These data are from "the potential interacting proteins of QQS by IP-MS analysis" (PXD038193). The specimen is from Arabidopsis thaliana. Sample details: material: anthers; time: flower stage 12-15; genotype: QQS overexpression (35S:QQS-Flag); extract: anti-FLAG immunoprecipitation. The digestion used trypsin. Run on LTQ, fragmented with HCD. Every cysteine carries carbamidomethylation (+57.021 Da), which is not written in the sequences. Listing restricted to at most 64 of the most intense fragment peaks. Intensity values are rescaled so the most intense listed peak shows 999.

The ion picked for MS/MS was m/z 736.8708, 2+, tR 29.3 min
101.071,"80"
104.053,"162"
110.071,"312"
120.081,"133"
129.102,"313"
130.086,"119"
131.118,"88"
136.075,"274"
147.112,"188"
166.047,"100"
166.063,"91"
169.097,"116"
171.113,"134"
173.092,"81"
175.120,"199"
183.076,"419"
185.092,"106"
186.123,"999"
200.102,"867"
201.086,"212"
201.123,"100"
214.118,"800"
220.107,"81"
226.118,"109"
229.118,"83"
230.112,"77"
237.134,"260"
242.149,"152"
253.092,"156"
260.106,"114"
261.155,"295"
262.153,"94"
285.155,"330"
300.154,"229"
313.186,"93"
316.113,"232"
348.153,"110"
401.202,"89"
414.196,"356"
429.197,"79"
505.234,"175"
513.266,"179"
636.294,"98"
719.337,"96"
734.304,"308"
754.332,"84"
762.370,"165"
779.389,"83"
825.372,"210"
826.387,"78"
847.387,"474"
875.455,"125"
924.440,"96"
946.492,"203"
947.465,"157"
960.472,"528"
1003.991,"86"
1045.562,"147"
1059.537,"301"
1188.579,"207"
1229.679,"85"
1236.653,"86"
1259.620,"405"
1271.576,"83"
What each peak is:
m/z 175.120: y1 +R
m/z 505.234: y4 +NSE
m/z 734.304: y6 +ND
m/z 847.387: y7 +I
m/z 960.472: y8 +I
m/z 1059.537: y9 +V
m/z 1188.579: y10 +E
m/z 1259.620: y11 +A
m/z 214.118: b2 +NV
m/z 285.155: b3 +A
m/z 414.196: b4 +E
m/z 513.266: b5 +V
m/z 186.123: a2
Interpretation: NVAEVIINDNSER
Est. probability: 99%
Mods: none
Calculated monoisotopic mass: 1471.7267 Da
Matched intensity: 40%
Bonds covered: 8 of 12
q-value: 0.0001
Further peaks fit a co-eluting peptide: TTPSYVAFTDSER/2 at m/z 737.35, with b3 300.154, y6 754.332, y7 825.372, y8 924.440